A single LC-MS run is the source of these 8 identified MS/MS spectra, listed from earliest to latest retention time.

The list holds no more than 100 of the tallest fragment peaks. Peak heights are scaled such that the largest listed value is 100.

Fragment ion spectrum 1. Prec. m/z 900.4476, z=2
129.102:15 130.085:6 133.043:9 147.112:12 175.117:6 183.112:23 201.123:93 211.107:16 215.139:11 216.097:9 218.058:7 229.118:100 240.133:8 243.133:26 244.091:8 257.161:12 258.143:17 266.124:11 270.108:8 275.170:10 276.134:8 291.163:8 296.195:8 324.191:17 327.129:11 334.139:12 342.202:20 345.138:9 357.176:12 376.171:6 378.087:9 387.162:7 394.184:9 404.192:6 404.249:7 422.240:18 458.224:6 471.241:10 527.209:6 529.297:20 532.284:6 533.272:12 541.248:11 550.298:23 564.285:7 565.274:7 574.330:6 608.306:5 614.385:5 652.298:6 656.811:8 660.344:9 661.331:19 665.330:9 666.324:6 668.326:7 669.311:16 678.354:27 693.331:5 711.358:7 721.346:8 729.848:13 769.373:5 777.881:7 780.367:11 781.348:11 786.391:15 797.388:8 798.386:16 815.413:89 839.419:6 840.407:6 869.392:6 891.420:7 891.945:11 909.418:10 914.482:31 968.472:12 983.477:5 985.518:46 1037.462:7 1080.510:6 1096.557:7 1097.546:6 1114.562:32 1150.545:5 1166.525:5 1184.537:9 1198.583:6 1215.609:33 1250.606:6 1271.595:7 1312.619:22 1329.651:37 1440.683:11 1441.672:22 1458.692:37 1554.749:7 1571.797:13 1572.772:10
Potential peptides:
* EVIENTEAVHQQFQK | 99%
PTMs: none | Error: -2.4 ppm | Cleavages seen: 13 of 14
Peak assignments: 129.102 = y1-H2O+, 130.085 = y1-NH3+, 147.112 = y1+, 201.123 = a2+, 211.107 = b2-H2O+, 215.139 = internal IE-CO, 216.097 = internal NT, 229.118 = b2+, 243.133 = internal IE, 244.091 = internal EN, 257.161 = y2-H2O+, 258.143 = y2-NH3+, 266.124 = internal HQ, 275.170 = y2+, 276.134 = internal QF, 324.191 = b3-H2O+, 327.129 = internal ENT-H2O, 342.202 = b3+, 345.138 = internal ENT, 357.176 = internal IEN, 394.184 = internal HQQ, 404.192 = internal QQF, 422.240 = y3+, 458.224 = internal IENT, 471.241 = b4+, 532.284 = y4-H2O+, 533.272 = y4-NH3+, 541.248 = internal HQQF, 550.298 = y4+, 608.306 = y10++, 656.811 = y11-NH3++, 661.331 = y5-NH3+, 665.330 = y11++, 668.326 = b6-H2O+, 669.311 = b6-NH3+, 678.354 = y5+, 729.848 = y12++, 777.881 = y13-NH3++, 786.391 = y13++, 798.386 = y6-NH3+, 815.413 = y6+, 869.392 = b8-NH3+, 914.482 = y7+, 985.518 = y8+, 1096.557 = y9-H2O+, 1114.562 = y9+, 1198.583 = y10-NH3+, 1215.609 = y10+, 1250.606 = b11+, 1312.619 = y11-NH3+, 1329.651 = y11+, 1440.683 = y12-H2O+, 1441.672 = y12-NH3+, 1458.692 = y12+, 1554.749 = y13-NH3+

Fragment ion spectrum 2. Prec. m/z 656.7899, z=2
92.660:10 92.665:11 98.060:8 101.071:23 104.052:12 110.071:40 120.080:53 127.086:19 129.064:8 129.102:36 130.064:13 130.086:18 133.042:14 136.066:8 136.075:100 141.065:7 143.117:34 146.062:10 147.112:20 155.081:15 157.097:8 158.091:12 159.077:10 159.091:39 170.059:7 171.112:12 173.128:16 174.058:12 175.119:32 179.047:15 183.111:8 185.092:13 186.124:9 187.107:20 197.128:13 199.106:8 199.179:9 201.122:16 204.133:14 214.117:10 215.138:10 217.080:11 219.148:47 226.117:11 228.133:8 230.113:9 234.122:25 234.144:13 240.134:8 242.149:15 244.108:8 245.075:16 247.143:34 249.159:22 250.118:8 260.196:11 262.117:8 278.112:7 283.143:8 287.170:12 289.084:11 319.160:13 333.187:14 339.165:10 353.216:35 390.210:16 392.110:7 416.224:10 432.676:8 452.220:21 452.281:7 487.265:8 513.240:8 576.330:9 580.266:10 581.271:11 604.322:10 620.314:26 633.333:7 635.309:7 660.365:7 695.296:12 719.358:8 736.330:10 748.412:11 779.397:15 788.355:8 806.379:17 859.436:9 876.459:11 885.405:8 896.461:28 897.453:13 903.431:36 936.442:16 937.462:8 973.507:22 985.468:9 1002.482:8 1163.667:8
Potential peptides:
* [+42.0106]-MDEM[+15.9949]ATTQISK | 90%
PTMs: acetylation on the N-terminus and oxidation on M4 | Error: -2.6 ppm | Cleavages seen: 6 of 10
Peak assignments: 101.071 = Q immonium, 104.052 = M immonium, 129.102 = y1-H2O+, 130.086 = y1-NH3+, 146.062 = a1+, 147.112 = y1+, 174.058 = b1+, 234.144 = y2+, 289.084 = b2+, 576.330 = y5+, 748.412 = y7+

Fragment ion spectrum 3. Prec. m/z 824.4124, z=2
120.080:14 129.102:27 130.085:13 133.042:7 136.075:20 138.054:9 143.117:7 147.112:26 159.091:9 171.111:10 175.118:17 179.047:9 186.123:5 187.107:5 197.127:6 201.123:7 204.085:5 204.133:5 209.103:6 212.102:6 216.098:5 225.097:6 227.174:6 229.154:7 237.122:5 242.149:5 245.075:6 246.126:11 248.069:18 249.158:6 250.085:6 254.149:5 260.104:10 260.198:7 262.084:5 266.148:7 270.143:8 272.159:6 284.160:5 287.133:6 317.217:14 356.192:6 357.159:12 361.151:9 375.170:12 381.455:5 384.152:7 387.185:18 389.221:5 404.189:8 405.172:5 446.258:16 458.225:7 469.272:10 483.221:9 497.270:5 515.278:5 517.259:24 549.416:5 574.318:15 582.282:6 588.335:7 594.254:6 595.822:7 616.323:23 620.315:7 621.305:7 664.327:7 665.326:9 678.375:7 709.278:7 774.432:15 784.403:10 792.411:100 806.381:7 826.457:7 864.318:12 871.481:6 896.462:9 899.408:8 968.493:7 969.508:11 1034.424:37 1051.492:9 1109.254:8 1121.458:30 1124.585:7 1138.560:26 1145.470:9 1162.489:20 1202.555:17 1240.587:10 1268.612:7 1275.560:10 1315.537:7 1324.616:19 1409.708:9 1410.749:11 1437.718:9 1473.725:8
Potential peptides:
* SC[+57.0215]LVRPLM[+15.9949]NDEGLK | 90%
PTMs: carbamidomethylation on C2 and oxidation on M8 | Error: -1.1 ppm | Cleavages seen: 8 of 13
Peak assignments: 129.102 = y1-H2O+, 130.085 = y1-NH3+, 133.042 = C(cam) immonium, 147.112 = y1+, 248.069 = b2+, 260.198 = y2+, 317.217 = y3+, 361.151 = b3+, 446.258 = y4+, 616.323 = b5+, 792.411 = p-CH4SO++, 826.457 = b7+, 1138.560 = b10-CH4SO+, 1202.555 = b10+, 1437.718 = b13-CH4SO+

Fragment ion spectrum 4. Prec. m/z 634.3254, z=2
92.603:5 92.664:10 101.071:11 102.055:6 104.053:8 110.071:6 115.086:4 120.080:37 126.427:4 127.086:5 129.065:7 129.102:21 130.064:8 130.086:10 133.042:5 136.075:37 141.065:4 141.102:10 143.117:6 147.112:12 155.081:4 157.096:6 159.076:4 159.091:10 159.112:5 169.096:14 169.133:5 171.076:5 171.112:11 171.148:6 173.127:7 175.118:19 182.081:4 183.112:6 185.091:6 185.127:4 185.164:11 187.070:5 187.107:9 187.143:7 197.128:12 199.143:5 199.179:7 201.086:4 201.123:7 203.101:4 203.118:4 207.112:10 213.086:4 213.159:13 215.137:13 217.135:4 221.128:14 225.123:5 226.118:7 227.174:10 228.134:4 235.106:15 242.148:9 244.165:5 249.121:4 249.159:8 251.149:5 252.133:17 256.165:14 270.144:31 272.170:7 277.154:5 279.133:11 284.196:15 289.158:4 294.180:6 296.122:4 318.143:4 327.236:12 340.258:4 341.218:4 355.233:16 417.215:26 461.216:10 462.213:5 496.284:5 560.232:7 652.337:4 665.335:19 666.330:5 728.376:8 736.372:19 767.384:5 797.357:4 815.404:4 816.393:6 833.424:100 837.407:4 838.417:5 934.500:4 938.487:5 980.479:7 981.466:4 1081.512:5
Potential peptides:
* VSTFPAGSFQAR | 99%
PTMs: none | Error: +0.4 ppm | Cleavages seen: 5 of 11
Peak assignments: 101.071 = Q immonium, 120.080 = F immonium, 159.112 = a2+, 169.096 = b2-H2O+, 175.118 = y1+, 187.107 = b2+, 226.118 = internal PAG, 270.144 = b3-H2O+, 417.215 = y8++, 665.335 = y6+, 736.372 = y7+, 816.393 = y8-NH3+, 833.424 = y8+

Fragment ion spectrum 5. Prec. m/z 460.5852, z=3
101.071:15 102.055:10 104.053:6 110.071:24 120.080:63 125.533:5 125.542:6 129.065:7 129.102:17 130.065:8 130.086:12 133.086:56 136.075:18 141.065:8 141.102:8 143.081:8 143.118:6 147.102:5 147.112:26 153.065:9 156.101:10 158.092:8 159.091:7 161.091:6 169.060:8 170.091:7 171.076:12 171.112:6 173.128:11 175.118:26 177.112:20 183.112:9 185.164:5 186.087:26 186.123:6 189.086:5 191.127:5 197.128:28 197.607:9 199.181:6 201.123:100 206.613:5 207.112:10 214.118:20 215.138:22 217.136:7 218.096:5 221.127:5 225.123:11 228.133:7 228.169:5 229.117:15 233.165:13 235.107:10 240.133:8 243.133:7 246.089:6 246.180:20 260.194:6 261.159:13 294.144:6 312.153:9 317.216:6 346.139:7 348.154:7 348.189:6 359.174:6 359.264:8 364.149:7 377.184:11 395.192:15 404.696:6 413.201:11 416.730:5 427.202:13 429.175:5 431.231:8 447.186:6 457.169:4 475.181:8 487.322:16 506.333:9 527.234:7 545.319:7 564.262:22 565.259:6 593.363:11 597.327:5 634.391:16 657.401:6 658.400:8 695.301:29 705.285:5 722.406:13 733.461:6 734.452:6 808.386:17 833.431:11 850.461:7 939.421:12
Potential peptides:
* ELSTVQESFLVK | 99%
PTMs: none | Error: -0.5 ppm | Cleavages seen: 8 of 11
Peak assignments: 101.071 = Q immonium, 102.055 = a1+, 120.080 = F immonium, 129.102 = y1-H2O+, 130.086 = y1-NH3+, 147.112 = y1+, 215.138 = a2+, 225.123 = b2-H2O+, 228.169 = y2-H2O+, 243.133 = b2+, 246.180 = y2+, 312.153 = b3-H2O+, 346.139 = internal ESF-H2O, 348.189 = internal SFL, 359.264 = y3+, 364.149 = internal ESF, 413.201 = b4-H2O+, 416.730 = y7-H2O++, 506.333 = y4+, 593.363 = y5+, 722.406 = y6+, 833.431 = y7-NH3+, 850.461 = y7+
Probable co-eluting peptide: DIVNMLMHHDR/3 at m/z 460.89, with 175.118 = y1+, 229.117 = b2+, 427.202 = y3+, 564.262 = y4+, 695.301 = y5+, 808.386 = y6+, 939.421 = y7+

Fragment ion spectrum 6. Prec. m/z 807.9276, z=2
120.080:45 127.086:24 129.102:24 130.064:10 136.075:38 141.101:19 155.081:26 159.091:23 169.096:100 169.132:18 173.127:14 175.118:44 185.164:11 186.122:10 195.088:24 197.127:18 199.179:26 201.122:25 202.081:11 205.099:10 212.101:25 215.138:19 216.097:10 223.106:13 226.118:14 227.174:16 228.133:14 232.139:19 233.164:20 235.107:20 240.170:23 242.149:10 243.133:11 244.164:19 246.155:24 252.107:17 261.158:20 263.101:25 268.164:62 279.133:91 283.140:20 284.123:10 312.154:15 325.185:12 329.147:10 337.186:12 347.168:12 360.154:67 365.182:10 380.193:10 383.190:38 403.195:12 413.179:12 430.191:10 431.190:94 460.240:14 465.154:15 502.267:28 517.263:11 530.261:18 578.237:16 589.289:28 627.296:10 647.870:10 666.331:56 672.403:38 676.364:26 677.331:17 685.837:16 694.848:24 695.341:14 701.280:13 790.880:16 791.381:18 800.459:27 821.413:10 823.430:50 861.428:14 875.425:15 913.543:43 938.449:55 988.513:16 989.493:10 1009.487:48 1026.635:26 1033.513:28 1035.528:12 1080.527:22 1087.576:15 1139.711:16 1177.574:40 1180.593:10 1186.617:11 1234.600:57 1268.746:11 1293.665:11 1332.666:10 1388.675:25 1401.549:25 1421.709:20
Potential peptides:
* LLGPGPAADFSVSVER | 99%
PTMs: none | Error: -0.4 ppm | Cleavages seen: 10 of 15
Peak assignments: 120.080 = F immonium, 175.118 = y1+, 199.179 = a2+, 212.101 = internal GPG, 226.118 = internal GPA, 227.174 = b2+, 268.164 = internal LGP, 325.185 = internal LGPG, 589.289 = y11++, 666.331 = y13++, 676.364 = y6+, 685.837 = y14-H2O++, 694.848 = y14++, 823.430 = y7+, 938.449 = y8+, 1009.487 = y9+, 1080.527 = y10+, 1177.574 = y11+, 1234.600 = y12+, 1293.665 = b14-H2O+, 1388.675 = y14+

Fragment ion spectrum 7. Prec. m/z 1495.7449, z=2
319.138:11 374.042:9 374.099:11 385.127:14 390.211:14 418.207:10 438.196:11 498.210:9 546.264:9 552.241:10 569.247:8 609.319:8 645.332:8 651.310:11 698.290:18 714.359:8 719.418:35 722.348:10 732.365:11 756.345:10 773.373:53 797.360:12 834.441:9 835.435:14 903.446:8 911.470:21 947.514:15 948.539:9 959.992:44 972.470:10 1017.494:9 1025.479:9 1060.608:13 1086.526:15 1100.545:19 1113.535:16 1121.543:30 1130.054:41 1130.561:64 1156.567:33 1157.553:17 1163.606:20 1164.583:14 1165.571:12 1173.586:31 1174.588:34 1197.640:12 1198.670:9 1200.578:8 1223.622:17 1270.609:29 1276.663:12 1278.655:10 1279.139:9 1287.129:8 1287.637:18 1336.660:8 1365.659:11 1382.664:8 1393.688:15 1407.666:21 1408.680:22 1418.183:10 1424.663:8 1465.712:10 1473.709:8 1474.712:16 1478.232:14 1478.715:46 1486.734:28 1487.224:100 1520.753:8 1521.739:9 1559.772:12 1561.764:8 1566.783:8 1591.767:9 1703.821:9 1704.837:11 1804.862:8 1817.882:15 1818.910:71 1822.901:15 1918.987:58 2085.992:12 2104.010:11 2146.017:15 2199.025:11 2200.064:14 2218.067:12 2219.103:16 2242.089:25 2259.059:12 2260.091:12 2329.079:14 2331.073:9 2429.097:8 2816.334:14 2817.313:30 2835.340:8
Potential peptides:
* GFGGVQVSPPNENVAIHNPFRPWWER | 99%
PTMs: none | Error: +0.6 ppm | Cleavages seen: 13 of 25
Peak assignments: 319.138 = b4+, 390.211 = a5+, 418.207 = b5+, 438.196 = internal PPNE, 546.264 = b6+, 552.241 = internal PPNEN, 645.332 = b7+, 651.310 = internal PPNENV, 714.359 = b8-H2O+, 732.365 = b8+, 756.345 = y5-NH3+, 773.373 = y5+, 911.470 = y14++, 1100.545 = b21-H2O++, 1121.543 = y18-NH3++, 1130.054 = y18++, 1130.561 = y18++ isotope, 1156.567 = y8-NH3+, 1164.583 = y19-H2O++, 1173.586 = y8+, 1174.588 = y8+ isotope, 1270.609 = y9-NH3+, 1287.129 = y21++, 1287.637 = y9+, 1336.660 = y22++, 1365.659 = b14-NH3+, 1382.664 = b14+, 1393.688 = y24++, 1407.666 = y10-NH3+, 1408.680 = b25++, 1424.663 = y10+, 1486.734 = p-H2O++, 1487.224 = p-NH3++, 1520.753 = y11-NH3+, 1566.783 = b16+, 1591.767 = y12-NH3+, 1703.821 = b17+, 1704.837 = b17+ isotope, 1804.862 = y14-NH3+, 1817.882 = b18+, 2200.064 = b21-H2O+, 2218.067 = b21+, 2242.089 = y18-NH3+, 2329.079 = y19-NH3+, 2816.334 = b25+

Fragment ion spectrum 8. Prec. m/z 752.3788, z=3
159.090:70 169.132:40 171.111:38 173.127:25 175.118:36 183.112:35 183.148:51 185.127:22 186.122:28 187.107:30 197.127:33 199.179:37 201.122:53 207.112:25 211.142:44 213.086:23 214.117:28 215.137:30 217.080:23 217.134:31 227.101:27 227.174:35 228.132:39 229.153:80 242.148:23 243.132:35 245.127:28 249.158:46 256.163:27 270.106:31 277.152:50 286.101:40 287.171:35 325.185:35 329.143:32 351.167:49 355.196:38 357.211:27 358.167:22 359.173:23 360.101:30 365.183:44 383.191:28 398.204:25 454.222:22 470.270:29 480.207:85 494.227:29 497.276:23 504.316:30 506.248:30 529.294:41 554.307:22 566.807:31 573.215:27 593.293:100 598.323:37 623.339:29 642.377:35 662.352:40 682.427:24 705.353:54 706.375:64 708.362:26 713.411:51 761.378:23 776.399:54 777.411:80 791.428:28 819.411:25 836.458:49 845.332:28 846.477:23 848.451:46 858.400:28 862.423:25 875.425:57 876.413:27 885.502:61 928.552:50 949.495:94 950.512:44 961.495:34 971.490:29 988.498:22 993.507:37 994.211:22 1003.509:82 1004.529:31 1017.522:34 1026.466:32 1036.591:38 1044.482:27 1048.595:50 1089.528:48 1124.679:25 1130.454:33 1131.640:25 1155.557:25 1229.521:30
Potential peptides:
* GGVDDEVSLTAYVTAALLEM[+15.9949]GK | 90%
PTMs: oxidation on M20 | Error: +4.7 ppm | Cleavages seen: 11 of 21
Peak assignments: 186.122 = a3+, 187.107 = y2-NH3+, 214.117 = b3+, 287.171 = y3-CH4SO+, 329.143 = b4+, 351.167 = y3+, 480.207 = y4+, 529.294 = y5-CH4SO+, 573.215 = b6+, 593.293 = y5+, 642.377 = y6-CH4SO+, 706.375 = y6+, 713.411 = y7-CH4SO+, 777.411 = y7+, 848.451 = y8+, 885.502 = y9-CH4SO+, 949.495 = y9+, 1026.466 = b11-H2O+, 1044.482 = b11+

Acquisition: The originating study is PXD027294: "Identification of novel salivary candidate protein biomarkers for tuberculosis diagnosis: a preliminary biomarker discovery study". The sample material stems from Homo sapiens. Recorded for this sample: material: saliva. Peptides were produced with trypsin as the protease. Precursors were fragmented using HCD; instrument: Q Exactive.